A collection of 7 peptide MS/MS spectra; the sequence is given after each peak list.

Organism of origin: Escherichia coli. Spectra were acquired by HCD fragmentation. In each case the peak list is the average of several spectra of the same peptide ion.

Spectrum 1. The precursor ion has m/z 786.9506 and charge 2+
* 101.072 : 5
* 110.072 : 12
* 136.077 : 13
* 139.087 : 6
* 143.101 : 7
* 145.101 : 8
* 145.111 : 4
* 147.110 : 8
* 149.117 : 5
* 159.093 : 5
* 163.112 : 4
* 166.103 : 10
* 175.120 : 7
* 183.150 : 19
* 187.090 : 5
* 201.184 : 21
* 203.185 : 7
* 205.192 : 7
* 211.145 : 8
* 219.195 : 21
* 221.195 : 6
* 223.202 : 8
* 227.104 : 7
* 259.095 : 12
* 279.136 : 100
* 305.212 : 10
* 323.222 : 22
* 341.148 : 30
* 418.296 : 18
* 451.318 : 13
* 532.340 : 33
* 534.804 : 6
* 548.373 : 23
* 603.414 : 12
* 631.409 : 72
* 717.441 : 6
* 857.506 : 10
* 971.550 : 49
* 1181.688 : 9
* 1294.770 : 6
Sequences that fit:
#1 [iTRAQ8plex]-LNVPENPIIPY, 99%
Monoisotopic mass: 1571.8866 Da
Organism: Escherichia coli
Stretches of unproven order: P4-E5, P7-I8, P10-Y11
Matched peaks: [(136.077, "imm Y"), (183.150, "int(PI-CO)"), (211.145, "int(PI)"), (227.104, "int(PE)"), (279.136, "y2"), (305.212, "tag ion"), (341.148, "int(PEN)"), (418.296, "b1"), (532.340, "b2"), (603.414, "a3"), (631.409, "b3"), (857.506, "b5"), (971.550, "b6"), (1181.688, "b8"), (1294.770, "b9")]

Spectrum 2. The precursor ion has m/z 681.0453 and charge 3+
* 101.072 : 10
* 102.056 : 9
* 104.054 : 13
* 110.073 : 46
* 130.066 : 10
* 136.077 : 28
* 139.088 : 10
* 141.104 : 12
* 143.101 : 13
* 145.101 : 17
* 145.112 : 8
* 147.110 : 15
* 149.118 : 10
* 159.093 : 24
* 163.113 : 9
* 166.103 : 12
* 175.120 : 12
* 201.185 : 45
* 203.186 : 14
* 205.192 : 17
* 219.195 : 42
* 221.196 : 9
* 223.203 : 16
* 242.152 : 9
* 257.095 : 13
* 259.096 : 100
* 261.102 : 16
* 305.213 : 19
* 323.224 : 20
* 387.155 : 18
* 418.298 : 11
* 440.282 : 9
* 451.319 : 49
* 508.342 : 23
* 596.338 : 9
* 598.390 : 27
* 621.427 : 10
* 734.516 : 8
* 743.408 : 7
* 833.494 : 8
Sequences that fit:
#1 [iTRAQ8plex]-SFGFGGTN[Deamidated]GSLIFK[iTRAQ8plex], 90%
Monoisotopic mass: 2040.1142 Da
Organism: Escherichia coli
Stretches of unproven order: S1-G3, G5-I12
Matched peaks: [(305.213, "tag ion"), (451.319, "y1"), (596.338, "b3"), (598.390, "y2"), (743.408, "b4")]

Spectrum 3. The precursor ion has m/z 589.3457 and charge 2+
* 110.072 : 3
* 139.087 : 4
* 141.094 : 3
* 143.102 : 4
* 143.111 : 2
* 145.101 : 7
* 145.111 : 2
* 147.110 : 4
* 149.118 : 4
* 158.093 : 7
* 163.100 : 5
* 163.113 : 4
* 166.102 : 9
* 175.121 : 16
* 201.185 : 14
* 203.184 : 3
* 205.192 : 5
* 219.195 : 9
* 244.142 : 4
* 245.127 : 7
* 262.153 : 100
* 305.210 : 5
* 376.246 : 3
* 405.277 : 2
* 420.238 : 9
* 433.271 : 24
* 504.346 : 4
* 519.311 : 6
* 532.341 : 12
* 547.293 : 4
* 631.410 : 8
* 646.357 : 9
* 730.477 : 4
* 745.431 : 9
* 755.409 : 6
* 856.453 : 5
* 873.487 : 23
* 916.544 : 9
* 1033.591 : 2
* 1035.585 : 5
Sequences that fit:
#1 [iTRAQ8plex]-QVVVADSR, 99%
Monoisotopic mass: 1176.6769 Da
Organism: Escherichia coli
Stretches of unproven order: A5-D6
Matched peaks: [(158.093, "y1-NH3"), (175.121, "y1"), (244.142, "y2-H2O"), (245.127, "y2-NH3"), (262.153, "y2"), (305.210, "tag ion"), (405.277, "a1"), (433.271, "b1"), (504.346, "a2"), (532.341, "b2"), (547.293, "y5"), (631.410, "b3"), (646.357, "y6"), (730.477, "b4"), (745.431, "y7"), (916.544, "b6")]

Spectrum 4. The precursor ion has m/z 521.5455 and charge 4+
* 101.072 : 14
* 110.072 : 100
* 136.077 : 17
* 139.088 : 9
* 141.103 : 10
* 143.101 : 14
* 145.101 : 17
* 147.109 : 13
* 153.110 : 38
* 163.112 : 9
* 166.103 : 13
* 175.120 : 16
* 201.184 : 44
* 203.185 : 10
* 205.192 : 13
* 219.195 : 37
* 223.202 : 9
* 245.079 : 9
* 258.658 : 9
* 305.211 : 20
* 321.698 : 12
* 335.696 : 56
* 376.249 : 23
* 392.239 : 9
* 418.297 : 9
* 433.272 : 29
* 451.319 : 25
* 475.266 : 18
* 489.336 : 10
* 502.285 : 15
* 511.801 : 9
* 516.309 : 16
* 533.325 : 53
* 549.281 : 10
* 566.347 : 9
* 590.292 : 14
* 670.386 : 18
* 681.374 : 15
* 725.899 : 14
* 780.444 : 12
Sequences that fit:
#1 [iTRAQ8plex]-QTVDEALK[iTRAQ8plex]DAQTR, 90%
Monoisotopic mass: 2082.1531 Da
Organism: Escherichia coli
Stretches of unproven order: T2-V3, D4-L7, A10-T12
Matched peaks: [(101.072, "imm Q"), (175.120, "y1"), (305.211, "tag ion"), (433.272, "b1"), (475.266, "y4"), (511.801, "y6^2"), (516.309, "b2-H2O"), (590.292, "y5"), (725.899, "y10^2")]

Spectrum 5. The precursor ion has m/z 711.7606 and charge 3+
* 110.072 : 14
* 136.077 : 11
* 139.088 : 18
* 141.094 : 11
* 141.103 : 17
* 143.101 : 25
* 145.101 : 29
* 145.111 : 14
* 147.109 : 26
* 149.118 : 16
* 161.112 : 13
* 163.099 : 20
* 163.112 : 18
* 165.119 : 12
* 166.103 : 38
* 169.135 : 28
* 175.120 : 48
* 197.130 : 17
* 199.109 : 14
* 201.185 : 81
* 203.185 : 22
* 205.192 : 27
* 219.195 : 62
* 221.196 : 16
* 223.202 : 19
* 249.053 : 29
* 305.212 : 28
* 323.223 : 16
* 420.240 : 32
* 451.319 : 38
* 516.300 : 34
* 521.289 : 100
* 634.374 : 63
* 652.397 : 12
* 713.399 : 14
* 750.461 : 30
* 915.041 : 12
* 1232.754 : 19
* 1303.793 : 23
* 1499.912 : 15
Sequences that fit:
#1 [iTRAQ8plex]-TDIPVAGGAVK[iTRAQ8plex]PLMR, 90%
Monoisotopic mass: 2132.2601 Da
Organism: Escherichia coli
Stretches of unproven order: T1-D2, P4-V5, G7-K11, P12-M14
Matched peaks: [(175.120, "y1"), (305.212, "tag ion"), (516.300, "y4"), (521.289, "b2"), (634.374, "b3"), (652.397, "y10^2"), (750.461, "y12^2"), (1232.754, "y9"), (1303.793, "y10"), (1499.912, "y12")]

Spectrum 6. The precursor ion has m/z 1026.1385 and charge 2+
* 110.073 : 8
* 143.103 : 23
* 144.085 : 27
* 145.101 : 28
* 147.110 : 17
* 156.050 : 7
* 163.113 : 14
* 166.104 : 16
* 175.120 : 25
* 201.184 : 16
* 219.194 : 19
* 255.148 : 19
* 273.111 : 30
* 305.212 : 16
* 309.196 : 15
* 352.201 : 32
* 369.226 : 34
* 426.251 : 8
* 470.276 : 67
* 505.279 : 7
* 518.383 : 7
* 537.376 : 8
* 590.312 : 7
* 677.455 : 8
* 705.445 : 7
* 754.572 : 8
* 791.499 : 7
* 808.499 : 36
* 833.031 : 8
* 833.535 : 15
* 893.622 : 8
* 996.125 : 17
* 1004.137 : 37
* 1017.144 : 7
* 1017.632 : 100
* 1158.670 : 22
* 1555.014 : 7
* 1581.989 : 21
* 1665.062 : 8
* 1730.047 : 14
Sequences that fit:
#1 [iTRAQ8plex]-K[iTRAQ8plex]RPLLHVETPPR, 90%
Monoisotopic mass: 2050.2625 Da
Organism: Escherichia coli
Stretches of unproven order: K1-R2, P3-H6, V7-E8
Matched peaks: [(110.073, "imm H"), (175.120, "y1"), (255.148, "y2-NH3"), (305.212, "tag ion"), (352.201, "y3-NH3"), (369.226, "y3"), (470.276, "y4"), (677.455, "b6^2"), (833.031, "b9-H2O^2"), (833.535, "b9-H2O^2 isotope"), (893.622, "b2"), (1017.144, "precursor-H2O^2"), (1017.632, "precursor-NH3^2"), (1158.670, "y10"), (1665.062, "b9-H2O")]

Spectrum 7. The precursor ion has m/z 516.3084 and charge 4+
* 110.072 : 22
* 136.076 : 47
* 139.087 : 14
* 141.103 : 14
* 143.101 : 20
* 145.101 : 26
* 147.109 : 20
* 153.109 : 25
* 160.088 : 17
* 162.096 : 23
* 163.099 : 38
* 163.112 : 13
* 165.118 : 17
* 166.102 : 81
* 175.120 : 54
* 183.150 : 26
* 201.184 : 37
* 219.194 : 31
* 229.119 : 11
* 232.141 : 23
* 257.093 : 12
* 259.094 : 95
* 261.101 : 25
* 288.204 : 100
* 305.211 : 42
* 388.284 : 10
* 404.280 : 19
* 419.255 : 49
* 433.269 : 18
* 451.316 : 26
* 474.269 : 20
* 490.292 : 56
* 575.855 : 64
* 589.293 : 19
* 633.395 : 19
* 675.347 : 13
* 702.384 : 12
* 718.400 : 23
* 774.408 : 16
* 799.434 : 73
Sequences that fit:
#1 [iTRAQ8plex]-NALDK[iTRAQ8plex]IPLDADLR, 99%
Monoisotopic mass: 2061.2044 Da
Organism: Escherichia coli
Stretches of unproven order: L3-D4, A10-D11
Matched peaks: [(175.120, "y1"), (229.119, "y4-NH3^2"), (288.204, "y2"), (305.211, "tag ion"), (419.255, "b1"), (474.269, "y4"), (490.292, "b2"), (575.855, "b5^2"), (589.293, "y5"), (702.384, "y6"), (718.400, "b4"), (799.434, "y7")]